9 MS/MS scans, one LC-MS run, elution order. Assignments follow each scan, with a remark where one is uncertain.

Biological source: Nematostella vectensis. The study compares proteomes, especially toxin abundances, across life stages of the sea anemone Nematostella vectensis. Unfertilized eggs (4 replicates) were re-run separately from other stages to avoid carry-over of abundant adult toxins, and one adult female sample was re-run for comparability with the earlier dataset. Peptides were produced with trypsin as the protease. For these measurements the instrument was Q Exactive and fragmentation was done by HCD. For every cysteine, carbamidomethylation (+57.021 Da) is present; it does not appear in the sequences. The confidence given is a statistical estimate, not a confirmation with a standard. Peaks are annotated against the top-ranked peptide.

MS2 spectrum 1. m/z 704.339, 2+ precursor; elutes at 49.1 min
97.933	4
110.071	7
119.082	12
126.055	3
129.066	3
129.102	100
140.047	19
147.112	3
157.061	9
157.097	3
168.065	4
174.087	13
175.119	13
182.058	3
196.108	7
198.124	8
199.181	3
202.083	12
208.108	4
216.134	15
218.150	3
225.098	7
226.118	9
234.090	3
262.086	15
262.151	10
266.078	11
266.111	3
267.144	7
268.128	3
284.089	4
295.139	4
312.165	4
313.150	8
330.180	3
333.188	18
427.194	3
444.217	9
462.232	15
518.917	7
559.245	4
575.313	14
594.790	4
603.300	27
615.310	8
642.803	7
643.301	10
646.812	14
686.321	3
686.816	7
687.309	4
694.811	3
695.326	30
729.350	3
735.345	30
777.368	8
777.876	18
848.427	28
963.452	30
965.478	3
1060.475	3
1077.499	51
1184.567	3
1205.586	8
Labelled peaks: y1+ (175.119), y2+ (262.151), y3+ (333.188), y4+ (462.232), y5+ (575.313), y6+ (735.345), y7+ (848.427), y8+ (963.452), y9+ (1077.499), y10+ (1205.586), y10++ (603.300), y11++ (646.812), b2+ (202.083), b3+ (330.180), b4+ (444.217), b5+ (559.245), y9-NH3+ (1060.475), y10-NH3++ (594.790), b3-H2O+ (312.165), b3-NH3+ (313.150), b4-NH3+ (427.194), a2+ (174.087), precursor-NH3++ (695.326), internal SK-H2O (198.124), internal SK (216.134)
Interpretation: NSKNDLCLEASR selected as M+1 99%
Backbone bonds with an ion: 11 of 11; Residues whose order the peaks leave open: none

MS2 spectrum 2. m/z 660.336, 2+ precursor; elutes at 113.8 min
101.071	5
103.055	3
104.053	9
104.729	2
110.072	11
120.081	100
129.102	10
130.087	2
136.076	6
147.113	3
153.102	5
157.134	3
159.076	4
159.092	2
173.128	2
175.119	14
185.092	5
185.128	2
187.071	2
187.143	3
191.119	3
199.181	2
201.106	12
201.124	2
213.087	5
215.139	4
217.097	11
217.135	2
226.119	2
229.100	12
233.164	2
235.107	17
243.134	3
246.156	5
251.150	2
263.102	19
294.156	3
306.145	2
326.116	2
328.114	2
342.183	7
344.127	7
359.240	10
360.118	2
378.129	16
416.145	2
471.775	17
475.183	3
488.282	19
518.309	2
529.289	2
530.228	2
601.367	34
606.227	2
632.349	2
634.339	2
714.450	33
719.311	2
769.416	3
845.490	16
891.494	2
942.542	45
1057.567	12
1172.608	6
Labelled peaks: y1+ (175.119), y2+ (246.156), y3+ (359.240), y4+ (488.282), y5+ (601.367), y6+ (714.450), y7+ (845.490), y8+ (942.542), y8++ (471.775), y9+ (1057.567), y9++ (529.289), b2+ (263.102), b3+ (378.129), b4+ (475.183), b5+ (606.227), b6+ (719.311), b3-H2O+ (360.118), a2+ (235.107), internal LA-CO (157.134), internal DP-CO (185.092), internal LA (185.128), internal PM-CO (201.106), internal DP (213.087), internal LE-CO (215.139), internal PM (229.100), internal LE (243.134), internal DDP (328.114), internal PML (342.183), internal DPM (344.127), imm(M) (104.053), imm(F) (120.081)
Interpretation: FDDPMLLELAR 99%
Backbone bonds with an ion: 9 of 10; Residues whose order the peaks leave open: F1-D2

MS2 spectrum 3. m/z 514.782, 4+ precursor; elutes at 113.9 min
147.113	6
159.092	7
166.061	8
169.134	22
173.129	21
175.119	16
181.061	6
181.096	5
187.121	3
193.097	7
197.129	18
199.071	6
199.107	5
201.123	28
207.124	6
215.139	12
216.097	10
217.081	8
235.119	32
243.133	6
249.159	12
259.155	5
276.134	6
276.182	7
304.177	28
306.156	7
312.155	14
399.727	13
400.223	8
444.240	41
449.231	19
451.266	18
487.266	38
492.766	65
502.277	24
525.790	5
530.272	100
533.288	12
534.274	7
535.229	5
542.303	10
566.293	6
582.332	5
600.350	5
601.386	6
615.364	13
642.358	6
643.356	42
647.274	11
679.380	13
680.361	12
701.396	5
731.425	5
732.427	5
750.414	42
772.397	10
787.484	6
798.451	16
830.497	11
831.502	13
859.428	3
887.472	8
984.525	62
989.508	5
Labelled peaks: y1+ (175.119), y3+ (451.266), y4+ (566.293), y5+ (679.380), y6+ (750.414), y7+ (887.472), y7++ (444.240), y8+ (984.525), y8++ (492.766), y9++ (542.303), y11++ (642.358), b2+ (304.177), b4+ (530.272), b5+ (643.356), b6+ (772.397), b7+ (859.428), b12-NH3++ (680.361), a2+ (276.182), a4+ (502.277), a5+ (615.364), internal VP-CO (169.134), internal SL-CO (173.129), internal VP (197.129), internal ES-H2O (199.071), internal SL (201.123), internal PH-CO (207.124), internal EL-CO (215.139), internal ES (217.081), internal PH (235.119), internal EL (243.133), internal PHA (306.156)
Interpretation: RFPELESLVPHALDYIR selected as M+1 99%
Backbone bonds with an ion: 13 of 16; Residues whose order the peaks leave open: R1-F2, P3-E4, Y15-I16

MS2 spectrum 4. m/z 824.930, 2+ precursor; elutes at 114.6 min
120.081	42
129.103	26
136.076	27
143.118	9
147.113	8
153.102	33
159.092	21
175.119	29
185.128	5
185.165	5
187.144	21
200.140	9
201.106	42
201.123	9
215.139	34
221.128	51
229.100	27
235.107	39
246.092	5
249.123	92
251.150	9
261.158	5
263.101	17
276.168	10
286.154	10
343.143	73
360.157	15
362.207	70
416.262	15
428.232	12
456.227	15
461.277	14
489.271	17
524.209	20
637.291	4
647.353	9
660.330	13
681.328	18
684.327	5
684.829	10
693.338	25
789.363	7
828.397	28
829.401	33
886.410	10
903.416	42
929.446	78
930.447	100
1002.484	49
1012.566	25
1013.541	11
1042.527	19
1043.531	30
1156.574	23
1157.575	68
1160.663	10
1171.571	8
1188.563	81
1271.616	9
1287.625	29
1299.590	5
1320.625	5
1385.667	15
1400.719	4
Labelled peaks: y1+ (147.113), y5+ (489.271), y8+ (930.447), y9+ (1043.531), y11+ (1157.575), y12+ (1320.625), b2+ (215.139), b13+ (1400.719), y1-H2O+ (129.103), a2+ (187.144), imm(F) (120.081), imm(Y) (136.076)
Interpretation: TLIYGGIFMYPGSTK selected as M+1 99%
Backbone bonds with an ion: 8 of 14; Residues whose order the peaks leave open: T1-L2, F8-Y10, P11-S13

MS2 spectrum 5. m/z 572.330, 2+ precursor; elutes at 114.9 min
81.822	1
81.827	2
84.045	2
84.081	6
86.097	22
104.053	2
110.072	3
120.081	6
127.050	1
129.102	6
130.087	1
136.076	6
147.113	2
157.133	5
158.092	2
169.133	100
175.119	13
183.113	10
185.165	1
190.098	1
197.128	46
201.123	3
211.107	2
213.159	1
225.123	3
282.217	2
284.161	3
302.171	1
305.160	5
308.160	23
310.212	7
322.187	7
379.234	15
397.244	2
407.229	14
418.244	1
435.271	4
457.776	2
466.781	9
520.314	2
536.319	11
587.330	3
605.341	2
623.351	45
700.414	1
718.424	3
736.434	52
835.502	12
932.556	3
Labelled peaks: nothing assigned
Interpretation: no peptide assigned

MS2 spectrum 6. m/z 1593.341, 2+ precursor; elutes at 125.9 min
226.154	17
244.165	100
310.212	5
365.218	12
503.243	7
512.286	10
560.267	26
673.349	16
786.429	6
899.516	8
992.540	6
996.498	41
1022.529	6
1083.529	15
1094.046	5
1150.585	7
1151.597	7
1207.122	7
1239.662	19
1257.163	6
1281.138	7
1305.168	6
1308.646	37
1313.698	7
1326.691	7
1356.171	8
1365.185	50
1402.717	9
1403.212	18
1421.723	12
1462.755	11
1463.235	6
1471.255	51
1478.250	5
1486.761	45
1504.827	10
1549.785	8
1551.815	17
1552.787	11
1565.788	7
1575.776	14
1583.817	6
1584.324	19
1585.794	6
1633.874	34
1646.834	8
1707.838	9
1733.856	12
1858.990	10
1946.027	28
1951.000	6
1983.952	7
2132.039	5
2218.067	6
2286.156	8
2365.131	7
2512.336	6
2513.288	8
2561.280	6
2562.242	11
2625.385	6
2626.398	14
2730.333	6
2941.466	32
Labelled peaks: y2+ (244.165), y5+ (503.243), y6+ (560.267), y7+ (673.349), y8+ (786.429), y9+ (899.516), y13+ (1239.662), y14+ (1326.691), y17+ (1551.815), y20+ (1951.000), y27++ (1402.717), y29++ (1486.761), b3+ (310.212), b13+ (1504.827), b14+ (1633.874), b17+ (1858.990), b18+ (1946.027), b22+ (2286.156), b24+ (2512.336), b25+ (2625.385), b29+ (2941.466), b29++ (1471.255), y2-H2O+ (226.154), y29-NH3++ (1478.250), b29-NH3++ (1462.755), precursor-H2O++ (1583.817), precursor-NH3++ (1584.324), internal VPAP (365.218), internal PAPVF (512.286), y27++ iso1 (1403.212), b25+ iso1 (2626.398)
Interpretation: LVPAPVFSFYLNREPGASPGGELLLGGSDPK selected as M+1 90%
Backbone bonds with an ion: 14 of 30; Residues whose order the peaks leave open: L1-V2, P5-L11, N12-R13, P15-A17, P19-E22, G27-D29, P30-K31

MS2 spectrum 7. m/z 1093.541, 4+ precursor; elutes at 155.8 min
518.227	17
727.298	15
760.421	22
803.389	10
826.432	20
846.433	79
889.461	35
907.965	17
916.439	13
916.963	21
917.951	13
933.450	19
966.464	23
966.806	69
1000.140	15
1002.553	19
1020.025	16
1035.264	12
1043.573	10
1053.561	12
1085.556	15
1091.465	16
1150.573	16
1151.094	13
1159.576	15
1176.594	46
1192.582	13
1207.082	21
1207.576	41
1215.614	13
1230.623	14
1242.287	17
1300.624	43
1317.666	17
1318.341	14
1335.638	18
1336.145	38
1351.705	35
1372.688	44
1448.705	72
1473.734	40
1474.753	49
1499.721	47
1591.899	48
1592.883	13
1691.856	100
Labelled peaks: y6+ (760.421), y7+ (889.461), y8+ (1002.553), y10+ (1351.705), y13+ (1691.856), y13++ (846.433), y16++ (1020.025), y17++ (1085.556), y19++ (1207.082), y21++ (1335.638), y23++ (1448.705), b9+ (933.450), b11+ (1176.594), b13+ (1372.688), b14+ (1473.734), b5-NH3+ (518.227), b9-NH3+ (916.439), b11-NH3+ (1159.576), internal PEAWNE (727.298), y19++ iso1 (1207.576), y21++ iso1 (1336.145)
Interpretation: YGSLNLDGLKDPVTPEAWNEMFSIPKDYWLEELTELR selected as M+2 60%; YGSLNLDGLKDPVTPEAWN[Deamidated]EMFSIPKDYWLEELTELR selected as M+1 25%
A deamidated peptide is hard to tell from a heavier isotope of the unmodified one.

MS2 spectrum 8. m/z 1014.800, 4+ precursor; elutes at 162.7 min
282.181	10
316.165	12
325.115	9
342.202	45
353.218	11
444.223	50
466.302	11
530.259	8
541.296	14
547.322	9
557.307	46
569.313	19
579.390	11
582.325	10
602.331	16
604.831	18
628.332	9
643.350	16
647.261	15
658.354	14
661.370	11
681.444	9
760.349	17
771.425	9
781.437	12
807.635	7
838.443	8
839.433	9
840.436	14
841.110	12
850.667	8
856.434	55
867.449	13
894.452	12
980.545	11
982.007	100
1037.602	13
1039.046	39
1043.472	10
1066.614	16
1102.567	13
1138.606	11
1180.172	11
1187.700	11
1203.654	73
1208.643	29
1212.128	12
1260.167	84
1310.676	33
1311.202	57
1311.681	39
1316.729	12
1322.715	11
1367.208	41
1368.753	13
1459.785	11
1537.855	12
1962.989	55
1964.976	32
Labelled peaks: y7+ (643.350), y9+ (894.452), y12+ (1203.654), y12++ (602.331), y13+ (1316.729), y19+ (1962.989), y19++ (982.007), y21++ (1102.567), y24++ (1260.167), y24+++ (840.436), y25++ (1310.676), y26++ (1367.208), b3+ (342.202), b5+ (541.296), b6+ (628.332), b8+ (856.434), b12+ (1208.643), y6-NH3+ (569.313), b8-H2O+ (838.443), internal PLA (282.181), internal PFA (316.165), internal PLAA (353.218), internal PFAQ (444.223), internal PLAAI (466.302), internal PFAQI (557.307), internal PAEEGY (647.261)
Interpretation: DLLQASDIPLAAIITPFAQIPAEEGYLPIVNHGASGPVR selected as M+2 90%
Backbone bonds with an ion: 14 of 38; Residues whose order the peaks leave open: D1-L3, Q4-A5, D7-I8, P9-A12, P16-A18, Q19-I20, P21-Y26, P28-V30, N31-H32, G33-R39

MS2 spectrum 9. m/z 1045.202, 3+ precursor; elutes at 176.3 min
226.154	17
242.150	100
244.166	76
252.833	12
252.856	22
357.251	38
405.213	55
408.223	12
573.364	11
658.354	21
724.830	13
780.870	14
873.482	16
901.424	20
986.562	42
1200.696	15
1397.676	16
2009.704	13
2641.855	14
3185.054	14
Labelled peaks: y2+ (244.166), y3+ (357.251), y8+ (873.482), y9+ (986.562), y11+ (1200.696), b2+ (242.150), b3+ (405.213), b6+ (658.354), y2-H2O+ (226.154)
Interpretation: IQYPGVGDSIDSDINNLMTILNMASLLPK selected as M+1 85%; other 15%
Backbone bonds with an ion: 8 of 28; Residues whose order the peaks leave open: I1-Q2, P4-V6, G7-M18, T19-I20, N22-L26, P28-K29